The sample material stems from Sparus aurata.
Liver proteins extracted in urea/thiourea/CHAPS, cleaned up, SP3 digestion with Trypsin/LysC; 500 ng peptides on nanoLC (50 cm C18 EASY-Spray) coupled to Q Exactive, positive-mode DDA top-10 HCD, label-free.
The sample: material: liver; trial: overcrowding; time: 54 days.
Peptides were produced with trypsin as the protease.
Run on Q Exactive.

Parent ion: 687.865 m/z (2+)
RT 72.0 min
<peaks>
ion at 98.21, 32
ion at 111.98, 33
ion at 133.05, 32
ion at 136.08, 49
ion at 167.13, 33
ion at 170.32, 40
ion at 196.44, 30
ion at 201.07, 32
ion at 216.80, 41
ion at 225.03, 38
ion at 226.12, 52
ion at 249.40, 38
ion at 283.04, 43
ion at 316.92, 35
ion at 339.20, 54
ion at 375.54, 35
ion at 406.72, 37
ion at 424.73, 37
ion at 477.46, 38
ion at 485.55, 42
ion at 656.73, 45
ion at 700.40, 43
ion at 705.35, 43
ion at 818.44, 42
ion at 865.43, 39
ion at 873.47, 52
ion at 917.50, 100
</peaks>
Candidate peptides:
  TNEIVILSGEGSR: high
Mods: none; Share of listed intensity explained: 16%; Backbone bonds with an ion: 3 of 12; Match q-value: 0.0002; Source protein: Flotillin (FLOT2, A0A671YIX3); Position in protein: 413-425; Observed mass: 1373.715 Da
Ions assigned:
<peaks>
ion at 98.21, 32 (none)
ion at 111.98, 33 (none)
ion at 133.05, 32 (none)
ion at 136.08, 49 (none)
ion at 167.13, 33 (none)
ion at 170.32, 40 (none)
ion at 196.44, 30 (none)
ion at 201.07, 32 (none)
ion at 216.80, 41 (none)
ion at 225.03, 38 (none)
ion at 226.12, 52 (none)
ion at 249.40, 38 (none)
ion at 283.04, 43 (none)
ion at 316.92, 35 (none)
ion at 339.20, 54 (none)
ion at 375.54, 35 (none)
ion at 406.72, 37 (none)
ion at 424.73, 37 (none)
ion at 477.46, 38 (none)
ion at 485.55, 42 (none)
ion at 656.73, 45 (none)
ion at 700.40, 43 (none)
ion at 705.35, 43 (y7)
ion at 818.44, 42 (y8)
ion at 865.43, 39 (none)
ion at 873.47, 52 (none)
ion at 917.50, 100 (y9)
</peaks>